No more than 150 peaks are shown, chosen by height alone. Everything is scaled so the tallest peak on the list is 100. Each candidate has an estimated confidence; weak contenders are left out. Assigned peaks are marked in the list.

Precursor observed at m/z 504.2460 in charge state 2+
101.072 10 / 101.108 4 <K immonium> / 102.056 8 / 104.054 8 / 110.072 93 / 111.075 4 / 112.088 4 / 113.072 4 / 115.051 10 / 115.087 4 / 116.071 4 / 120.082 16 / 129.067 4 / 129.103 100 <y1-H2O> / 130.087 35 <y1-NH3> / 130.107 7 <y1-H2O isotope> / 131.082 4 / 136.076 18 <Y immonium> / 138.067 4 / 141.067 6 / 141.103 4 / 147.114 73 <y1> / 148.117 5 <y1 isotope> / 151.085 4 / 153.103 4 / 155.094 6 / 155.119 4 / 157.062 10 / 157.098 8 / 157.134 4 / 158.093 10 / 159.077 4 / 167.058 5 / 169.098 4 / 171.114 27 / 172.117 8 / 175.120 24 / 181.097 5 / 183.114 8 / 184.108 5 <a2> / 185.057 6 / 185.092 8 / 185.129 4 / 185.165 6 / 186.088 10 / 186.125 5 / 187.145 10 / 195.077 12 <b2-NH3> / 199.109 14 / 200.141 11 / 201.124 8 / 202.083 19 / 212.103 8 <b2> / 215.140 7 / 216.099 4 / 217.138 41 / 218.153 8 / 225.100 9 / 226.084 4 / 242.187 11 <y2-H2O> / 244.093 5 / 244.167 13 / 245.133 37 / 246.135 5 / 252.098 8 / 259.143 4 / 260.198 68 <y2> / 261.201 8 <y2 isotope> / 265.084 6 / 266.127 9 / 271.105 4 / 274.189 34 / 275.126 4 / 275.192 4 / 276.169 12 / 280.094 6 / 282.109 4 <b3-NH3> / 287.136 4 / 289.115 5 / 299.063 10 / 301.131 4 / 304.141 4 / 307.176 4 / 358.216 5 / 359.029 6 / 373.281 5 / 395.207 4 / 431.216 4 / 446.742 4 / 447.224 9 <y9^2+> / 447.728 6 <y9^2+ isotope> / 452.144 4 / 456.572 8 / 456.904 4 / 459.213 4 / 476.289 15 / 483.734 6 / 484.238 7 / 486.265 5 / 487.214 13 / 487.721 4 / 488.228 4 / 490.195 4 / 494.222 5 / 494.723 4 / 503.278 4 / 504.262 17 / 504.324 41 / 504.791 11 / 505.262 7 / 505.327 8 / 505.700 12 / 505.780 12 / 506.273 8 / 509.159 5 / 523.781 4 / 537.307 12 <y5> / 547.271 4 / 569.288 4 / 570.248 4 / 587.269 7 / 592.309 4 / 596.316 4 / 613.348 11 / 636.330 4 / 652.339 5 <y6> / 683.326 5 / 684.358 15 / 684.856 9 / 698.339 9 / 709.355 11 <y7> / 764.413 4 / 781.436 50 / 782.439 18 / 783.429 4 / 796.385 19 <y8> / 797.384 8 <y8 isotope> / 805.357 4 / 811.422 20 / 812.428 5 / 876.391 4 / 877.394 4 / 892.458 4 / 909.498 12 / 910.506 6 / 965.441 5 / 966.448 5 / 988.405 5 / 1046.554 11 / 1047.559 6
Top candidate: NPSGDGGYLK (confidence 99%)
Calculated monoisotopic mass: 1006.4720 Da; Share of listed intensity explained: 27%; Bond coverage: 7 of 9; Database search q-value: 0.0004; From protein: 1,3-beta-glucanosyltransferase PGA4 (PGA4, Q5AJY5); Protein positions: 323-332; Protein's organism: Candida albicans

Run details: The sample was taken from Candida albicans. The proteins underwent trypsin digestion. Acquisition details: instrument LTQ Orbitrap Elite, fragmentation HCD.